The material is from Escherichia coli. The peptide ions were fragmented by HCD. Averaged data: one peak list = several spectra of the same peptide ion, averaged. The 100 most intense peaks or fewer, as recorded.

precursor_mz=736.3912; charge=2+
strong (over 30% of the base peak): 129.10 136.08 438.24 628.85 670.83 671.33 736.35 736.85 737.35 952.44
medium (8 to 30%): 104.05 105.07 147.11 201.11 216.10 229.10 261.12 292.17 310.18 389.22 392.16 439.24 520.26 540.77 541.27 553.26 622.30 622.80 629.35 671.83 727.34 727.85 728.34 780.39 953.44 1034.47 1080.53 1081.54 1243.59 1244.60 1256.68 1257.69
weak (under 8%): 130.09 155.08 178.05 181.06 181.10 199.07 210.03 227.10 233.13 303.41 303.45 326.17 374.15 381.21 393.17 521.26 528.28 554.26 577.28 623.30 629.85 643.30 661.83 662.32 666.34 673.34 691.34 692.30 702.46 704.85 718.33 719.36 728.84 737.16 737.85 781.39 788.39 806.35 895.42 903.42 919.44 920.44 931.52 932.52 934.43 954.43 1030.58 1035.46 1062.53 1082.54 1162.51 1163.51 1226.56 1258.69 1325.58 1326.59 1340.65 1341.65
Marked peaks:
147.11 y1
702.46 y7
931.52 y9
1030.58 y10
1256.68 y12
628.85 y12(2+)
216.10 b2
129.10 y1-H2O
130.09 y1-NH3
199.07 b2-NH3
629.35 y12(2+) 13C
629.85 y12(2+) 13C2
932.52 y9 13C
1257.69 y12 13C
1258.69 y12 13C2
Interpretation: SQPEVNDAITKAAK, 90%
Modified residues: none | Calculated monoisotopic mass: 1470.7678 Da | Matched intensity: 16% | Protein's organism: Escherichia coli | Residues the ladder does not order: S1-Q2, P3-E4, N6-D7, A8-A13